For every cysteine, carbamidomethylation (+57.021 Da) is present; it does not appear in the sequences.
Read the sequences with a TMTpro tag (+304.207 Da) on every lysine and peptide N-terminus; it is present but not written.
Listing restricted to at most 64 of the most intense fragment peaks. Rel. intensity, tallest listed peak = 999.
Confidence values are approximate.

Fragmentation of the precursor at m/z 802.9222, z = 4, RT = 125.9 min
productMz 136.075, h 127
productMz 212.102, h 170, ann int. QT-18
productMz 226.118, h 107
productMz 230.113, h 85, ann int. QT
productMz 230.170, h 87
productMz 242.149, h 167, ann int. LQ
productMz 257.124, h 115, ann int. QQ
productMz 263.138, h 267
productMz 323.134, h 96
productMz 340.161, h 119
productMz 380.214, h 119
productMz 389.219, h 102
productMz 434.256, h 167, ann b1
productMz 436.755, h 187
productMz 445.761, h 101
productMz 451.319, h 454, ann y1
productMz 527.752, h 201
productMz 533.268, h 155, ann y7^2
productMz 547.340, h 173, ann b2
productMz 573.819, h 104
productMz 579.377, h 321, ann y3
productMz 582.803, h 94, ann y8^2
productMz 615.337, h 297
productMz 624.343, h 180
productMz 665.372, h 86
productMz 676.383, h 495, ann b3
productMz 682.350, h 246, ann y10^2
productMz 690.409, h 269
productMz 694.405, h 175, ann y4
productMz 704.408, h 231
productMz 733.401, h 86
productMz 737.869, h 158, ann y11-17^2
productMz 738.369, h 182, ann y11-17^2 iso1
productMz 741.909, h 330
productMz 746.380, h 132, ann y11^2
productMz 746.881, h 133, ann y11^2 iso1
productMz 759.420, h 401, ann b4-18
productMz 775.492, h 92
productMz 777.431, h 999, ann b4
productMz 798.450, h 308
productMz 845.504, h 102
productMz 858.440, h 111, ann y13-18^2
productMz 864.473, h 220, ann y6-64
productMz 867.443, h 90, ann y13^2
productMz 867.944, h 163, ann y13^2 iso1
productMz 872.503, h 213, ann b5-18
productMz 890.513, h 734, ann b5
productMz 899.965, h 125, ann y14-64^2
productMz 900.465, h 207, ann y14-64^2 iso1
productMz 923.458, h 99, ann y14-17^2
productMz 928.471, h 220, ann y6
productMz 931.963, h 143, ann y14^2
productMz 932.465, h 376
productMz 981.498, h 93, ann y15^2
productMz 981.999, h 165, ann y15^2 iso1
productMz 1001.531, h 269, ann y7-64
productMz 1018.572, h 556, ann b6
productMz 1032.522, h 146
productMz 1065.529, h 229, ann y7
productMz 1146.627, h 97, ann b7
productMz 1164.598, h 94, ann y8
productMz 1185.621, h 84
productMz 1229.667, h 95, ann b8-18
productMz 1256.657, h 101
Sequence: ELETLQQTVEELQAQVHSM[+15.9949]DGAK (prob. 99%)
Mods: oxidation on M19; Precursor error: +0.6 ppm; Matched intensity: 67%; Taxon: Homo sapiens; Precursor neutral mass: 3207.660 Da; Residues the ladder does not order: E11-L12, A14-Q15, S18-M19, G21-A22

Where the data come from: The sample under study is from Homo sapiens. Recorded for this sample: strain: GSC456; material: glioblastoma stem cells; health: glioblastoma; fraction: 04. Proteins were cut into peptides with trypsin. MS instrument: Orbitrap Fusion Lumos | fragmentation: HCD.